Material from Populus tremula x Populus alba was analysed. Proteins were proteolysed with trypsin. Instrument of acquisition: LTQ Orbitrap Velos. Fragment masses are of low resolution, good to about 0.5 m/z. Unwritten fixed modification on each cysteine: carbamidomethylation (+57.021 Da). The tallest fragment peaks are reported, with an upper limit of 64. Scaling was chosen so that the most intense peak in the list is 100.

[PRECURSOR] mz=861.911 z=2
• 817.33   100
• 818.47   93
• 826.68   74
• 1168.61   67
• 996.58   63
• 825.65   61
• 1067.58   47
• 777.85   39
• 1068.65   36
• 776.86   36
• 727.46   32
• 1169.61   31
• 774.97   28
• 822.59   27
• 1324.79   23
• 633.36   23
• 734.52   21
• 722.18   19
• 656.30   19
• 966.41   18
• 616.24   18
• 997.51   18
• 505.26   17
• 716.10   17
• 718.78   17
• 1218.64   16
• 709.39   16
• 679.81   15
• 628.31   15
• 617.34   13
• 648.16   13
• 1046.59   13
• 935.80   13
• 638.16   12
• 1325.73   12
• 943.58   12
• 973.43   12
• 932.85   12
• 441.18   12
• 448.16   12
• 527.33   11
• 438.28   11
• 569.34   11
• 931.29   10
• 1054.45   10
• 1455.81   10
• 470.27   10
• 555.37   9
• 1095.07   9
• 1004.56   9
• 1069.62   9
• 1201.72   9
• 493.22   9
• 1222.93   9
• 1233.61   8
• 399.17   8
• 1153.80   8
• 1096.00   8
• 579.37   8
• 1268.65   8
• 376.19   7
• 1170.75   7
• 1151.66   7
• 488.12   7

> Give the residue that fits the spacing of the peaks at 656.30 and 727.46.
It works out to 71.16, which fits alanine (A) (residue mass 71.04).

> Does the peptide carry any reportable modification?
No, nothing to report.

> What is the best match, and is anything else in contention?
GLVEGVTAESFQEDNK (0.99)

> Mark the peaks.
- 1168.61: y10+
- 996.58: y8+
- 1067.58: y9+
- 1068.65: y9+ isotope
- 776.86: y14++
- 727.46: b8+
- 1169.61: y10+ isotope
- 1324.79: y12+
- 633.36: y5+
- 656.30: b7+
- 997.51: y8+ isotope
- 505.26: y4+
- 1218.64: b12+
- 709.39: b8-H2O+
- 1325.73: y12+ isotope
- 943.58: b10+
- 527.33: a6+
- 438.28: b5-H2O+
- 555.37: b6+
- 1201.72: b12-NH3+
- 399.17: b4+
- 376.19: y3+
- 1151.66: y10-NH3+

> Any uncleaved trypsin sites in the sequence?
It has none.

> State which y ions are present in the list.
y3, y4, y5, y8, y9, y10, y12 and y14.

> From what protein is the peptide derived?
Uncharacterized protein (D5086_006652, A0ACC4CMG4), residues 439 to 454 (shared; other genes: 1).

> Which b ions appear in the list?
b4, b6, b7, b8, b10 and b12.